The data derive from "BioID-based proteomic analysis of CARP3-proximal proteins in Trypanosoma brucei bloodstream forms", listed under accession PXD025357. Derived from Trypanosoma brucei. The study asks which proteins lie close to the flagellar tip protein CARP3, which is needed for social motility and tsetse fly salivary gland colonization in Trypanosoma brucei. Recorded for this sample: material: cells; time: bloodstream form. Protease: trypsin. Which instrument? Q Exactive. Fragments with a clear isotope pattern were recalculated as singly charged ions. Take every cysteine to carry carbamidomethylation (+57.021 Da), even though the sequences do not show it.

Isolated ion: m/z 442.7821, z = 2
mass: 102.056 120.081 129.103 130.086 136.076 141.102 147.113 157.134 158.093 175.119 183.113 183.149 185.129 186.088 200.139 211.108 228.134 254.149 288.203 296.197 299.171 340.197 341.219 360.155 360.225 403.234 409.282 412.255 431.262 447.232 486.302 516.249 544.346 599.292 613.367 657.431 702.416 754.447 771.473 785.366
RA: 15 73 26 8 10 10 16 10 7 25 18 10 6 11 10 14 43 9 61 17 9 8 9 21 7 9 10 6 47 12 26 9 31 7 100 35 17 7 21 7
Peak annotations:
m/z 431.26: y4
m/z 228.13: b2
m/z 657.43: y6
m/z 544.35: y5
m/z 129.10: y1-H2O
m/z 771.47: y7
m/z 147.11: y1
m/z 211.11: b2-NH3
m/z 200.14: a2
m/z 299.17: int LAN
m/z 341.22: b3
m/z 130.09: y1-NH3
m/z 360.23: y3
m/z 754.45: y7-NH3
m/z 412.26: int NLLA
Peptide call: LNLLANVK
Match confidence: 99%
Chemical formula: C40H73N11O11
Calculated mass: 883.5491 Da
Error: +0.6 ppm
Intensity explained: 36%
Bonds covered: 6 of 7
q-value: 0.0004
Protein's organism: Trypanosoma brucei
Stretches of unproven order: N6-V7